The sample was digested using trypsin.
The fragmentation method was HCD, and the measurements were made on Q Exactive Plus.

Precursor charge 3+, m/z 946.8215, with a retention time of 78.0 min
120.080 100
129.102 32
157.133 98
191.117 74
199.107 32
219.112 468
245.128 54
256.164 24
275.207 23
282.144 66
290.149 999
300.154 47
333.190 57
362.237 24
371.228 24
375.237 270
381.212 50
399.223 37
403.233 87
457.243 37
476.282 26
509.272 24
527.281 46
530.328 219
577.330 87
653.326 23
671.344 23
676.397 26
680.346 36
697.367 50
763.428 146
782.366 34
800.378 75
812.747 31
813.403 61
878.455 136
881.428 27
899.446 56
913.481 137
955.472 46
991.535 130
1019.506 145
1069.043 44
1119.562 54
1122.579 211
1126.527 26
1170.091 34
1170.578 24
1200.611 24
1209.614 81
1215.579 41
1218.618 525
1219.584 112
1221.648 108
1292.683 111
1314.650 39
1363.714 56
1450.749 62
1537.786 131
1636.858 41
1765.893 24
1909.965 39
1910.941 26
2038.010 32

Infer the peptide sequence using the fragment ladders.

Precursor m/z 946.8215, charge 3+, neutral mass 2837.443 Da.

From a start of water plus a proton (19.018), the y ions read from the C-terminal end:
y2 275.207: +256.189 = possibly K + K
y3 362.237: +87.030 = S
y4 476.282: +114.045 = N
y5 577.330: +101.048 = T
y6 676.397: +99.067 = V
y7 763.428: +87.031 = S
y8 878.455: +115.027 = D
y9 991.535: +113.080 = L/I
y10 1122.579: +131.044 = M
y11 1221.648: +99.069 = V
y12 1292.683: +71.035 = A
y13 1363.714: +71.031 = A
y14 1450.749: +87.035 = S
y15 1537.786: +87.037 = S
y16 1636.858: +99.072 = V
y17 1765.893: +129.035 = E
y19 1909.965: +144.072 = maybe G + S; order not shown
y? 2038.010: +128.045 = maybe Q, or A + G; order not shown
Gap between the last y ion and the whole peptide (MH+): 800.44 = unidentified residues

We read the b series from the N-terminus, starting from a proton (1.007):
b2 219.112: +218.105 = maybe A + F; order not shown
b3 290.149: +71.037 = A
b4 403.233: +113.084 = L/I

Given the precursor mass, the b ion at 403.233 and the y ion at 2038.010 break bonds that are 398.21 apart: unidentified residues

These singly charged ions give only part of the sequence: <218.105>AL<398.21><128.045><144.072>EVSSAAVMLDSVTNS<256.189>. Read L as L or I.

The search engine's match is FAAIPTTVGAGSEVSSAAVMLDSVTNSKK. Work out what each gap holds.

The gap of 218.105 is FA, calculated 218.106.
The gap of 398.21 is PTTV, calculated 398.217.
The gap of 128.045 is GA, calculated 128.059.
The gap of 144.072 is GS, calculated 144.053.
The gap of 256.189 is KK, calculated 256.190.
Its calculated mass is 2837.448 Da, and the precursor gives 2837.443.

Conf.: 99%
Fragment assignments:
275.207 → y2
362.237 → y3
476.282 → y4
577.330 → y5
676.397 → y6
763.428 → y7
878.455 → y8
991.535 → y9
1122.579 → y10
1221.648 → y11
1292.683 → y12
1363.714 → y13
1450.749 → y14
1537.786 → y15
1636.858 → y16
1765.893 → y17
1909.965 → y19
955.472 → y19^2+
2038.010 → y21
1019.506 → y21^2+
1069.043 → y22^2+
1119.562 → y23^2+
1170.091 → y24^2+
1218.618 → y25^2+
219.112 → b2
290.149 → b3
403.233 → b4
129.102 → y1-18
1209.614 → y25-18^2+
191.117 → a2
375.237 → a4
199.107 → int PT
256.164 → int AAI
282.144 → int PTT-18
300.154 → int PTT
399.223 → int PTTV
527.281 → int PTTVGA
120.080 → imm F